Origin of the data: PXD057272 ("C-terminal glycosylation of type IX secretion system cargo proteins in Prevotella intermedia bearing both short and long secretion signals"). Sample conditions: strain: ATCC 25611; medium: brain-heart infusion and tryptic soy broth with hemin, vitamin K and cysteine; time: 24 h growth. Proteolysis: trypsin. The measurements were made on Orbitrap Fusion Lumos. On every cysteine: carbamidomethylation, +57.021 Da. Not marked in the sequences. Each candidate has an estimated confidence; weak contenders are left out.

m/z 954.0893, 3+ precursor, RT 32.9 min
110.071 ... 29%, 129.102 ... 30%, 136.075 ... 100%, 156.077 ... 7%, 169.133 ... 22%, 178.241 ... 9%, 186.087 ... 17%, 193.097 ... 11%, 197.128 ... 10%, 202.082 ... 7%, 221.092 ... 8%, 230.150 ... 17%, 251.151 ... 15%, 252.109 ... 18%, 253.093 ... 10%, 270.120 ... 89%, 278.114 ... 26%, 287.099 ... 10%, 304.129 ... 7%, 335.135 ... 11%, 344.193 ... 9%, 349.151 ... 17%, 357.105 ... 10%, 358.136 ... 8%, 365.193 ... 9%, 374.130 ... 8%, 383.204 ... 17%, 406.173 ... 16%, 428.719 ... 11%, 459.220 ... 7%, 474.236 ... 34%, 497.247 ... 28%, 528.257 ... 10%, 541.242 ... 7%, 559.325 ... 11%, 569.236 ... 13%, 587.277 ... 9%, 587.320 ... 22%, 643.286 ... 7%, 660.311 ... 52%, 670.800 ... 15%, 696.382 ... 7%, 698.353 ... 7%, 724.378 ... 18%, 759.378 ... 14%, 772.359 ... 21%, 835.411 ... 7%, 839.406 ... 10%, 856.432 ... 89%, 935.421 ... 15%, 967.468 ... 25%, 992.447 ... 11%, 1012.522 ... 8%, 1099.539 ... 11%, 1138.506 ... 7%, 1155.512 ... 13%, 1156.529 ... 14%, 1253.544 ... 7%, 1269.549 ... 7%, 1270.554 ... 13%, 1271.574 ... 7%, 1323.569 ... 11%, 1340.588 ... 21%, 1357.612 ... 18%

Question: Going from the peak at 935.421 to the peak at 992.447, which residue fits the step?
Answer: A gap of 57.026 fits glycine (G), residue mass 57.021.

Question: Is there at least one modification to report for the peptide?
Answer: No, none to report.

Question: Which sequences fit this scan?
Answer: TKNDGAGQYGYNAYSNGDQPVYNIHN
Match confidence: high

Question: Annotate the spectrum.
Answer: 110.071: imm H, 136.075: imm Y, 169.133: internal PV-CO, 186.087: internal GQ, 193.097: internal YG-CO, 197.128: internal PV, 202.082: internal SN, 221.092: internal YG, 230.150: b2, 251.151: internal IH, 252.109: y2-H2O, 253.093: y2-NH3, 270.120: y2, 278.114: internal YN, 287.099: internal NDG, 335.135: internal GYN, 344.193: b3, 349.151: internal GQY, 358.136: internal NDGA, 365.193: y3-H2O, 374.130: internal SNGD, 383.204: y3, 406.173: internal GQYG, 428.719: y7++, 459.220: b4, 474.236: internal PVYN, 497.247: y4, 528.257: internal YNIH, 587.277: b6, 587.320: internal PVYNI, 643.286: y5-NH3, 660.311: y5, 670.800: b13++, 724.378: internal PVYNIH, 759.378: y6, 772.359: b8, 839.406: y7-NH3, 856.432: y7, 935.421: b9, 967.468: y8-NH3, 992.447: b10, 1155.512: b11, 1156.529: y10, 1253.544: y11-NH3, 1269.549: b12, 1323.569: b13-NH3, 1340.588: b13, 1357.612: y12

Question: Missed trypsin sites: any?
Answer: 1, located after K2.